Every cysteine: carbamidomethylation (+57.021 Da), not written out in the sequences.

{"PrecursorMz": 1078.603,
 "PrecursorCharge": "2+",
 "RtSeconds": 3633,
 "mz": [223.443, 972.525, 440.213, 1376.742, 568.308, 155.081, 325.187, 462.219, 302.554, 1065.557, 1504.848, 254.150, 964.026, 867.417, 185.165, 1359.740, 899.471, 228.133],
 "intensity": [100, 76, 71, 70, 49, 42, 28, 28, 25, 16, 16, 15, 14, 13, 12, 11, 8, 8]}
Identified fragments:
462.219: y4
867.417: y7 +NYK
1065.557: y9 +VV
1376.742: y12 +PTI
1504.848: y13 +K
972.525: y18++
185.165: a2
155.081: int PG
228.133: int GVA
254.150: int PGV
325.187: int PGVA
440.213: int PGVAD
568.308: int PGVADK
Best hit: VIPGVADKPTIVVNYKGEEK - 0.90
PTMs: none; Theoretical neutral mass: 2155.1889 Da; Intensity explained: 74%; Cleavages seen: 6 of 19; Organism: Cajanus cajan; Precursor neutral mass: 2155.191 Da; Residues the ladder does not order: V1-I2, P3-D7, P9-I11, N14-K16, G17-K20

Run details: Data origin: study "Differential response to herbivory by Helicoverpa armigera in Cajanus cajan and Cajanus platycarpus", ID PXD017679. The material is from Cajanus cajan. Conditions of this sample: material: leaf. The protein sample was treated with trypsin for digestion. Run on Q Exactive HF.